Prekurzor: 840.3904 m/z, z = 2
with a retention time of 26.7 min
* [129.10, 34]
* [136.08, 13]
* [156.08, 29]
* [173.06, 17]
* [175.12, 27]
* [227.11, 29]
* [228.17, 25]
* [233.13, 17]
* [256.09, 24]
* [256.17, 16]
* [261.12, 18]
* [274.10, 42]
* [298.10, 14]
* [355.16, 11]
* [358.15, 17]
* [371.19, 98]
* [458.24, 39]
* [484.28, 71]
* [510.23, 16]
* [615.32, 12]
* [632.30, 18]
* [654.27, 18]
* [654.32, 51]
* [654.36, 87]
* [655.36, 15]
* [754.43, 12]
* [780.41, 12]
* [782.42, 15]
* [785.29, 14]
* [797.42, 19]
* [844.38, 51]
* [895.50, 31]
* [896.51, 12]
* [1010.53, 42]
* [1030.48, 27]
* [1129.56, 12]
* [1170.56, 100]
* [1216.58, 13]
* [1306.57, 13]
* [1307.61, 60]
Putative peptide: (+43.01)-ETVHC(+57.02)DLQPVGPER - 99%
Formula: C69H110N22O25S
Calculated monoisotopic mass: 1678.7733 Da
Mass error: -4.2 ppm
Share of listed intensity explained: 50%
Observed mass: 1678.766 Da
Residues whose order the peaks leave open: P9-V10, G11-E13
Marked peaks: b1 173.06, y1 175.12, b2-H2O 256.09, b2 274.10, int. HC(+57.02) 298.10, b3-H2O 355.16, y4 458.24, b4 510.23, y11²⁺ 654.32, y6 654.36, y7 782.42, b6 785.29, y8 895.50, y9 1010.53, y10 1170.56, y11 1307.61

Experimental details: Sample origin: Homo sapiens. Experimental condition: clinical group: histologically normal; time: adult; material: monocytes; extract: basic reversed-phase peptide fractionation; method: basic reversed-phase fractionation, LTQ Orbitrap Elite; fraction: 13. Fragmentation technique: HCD.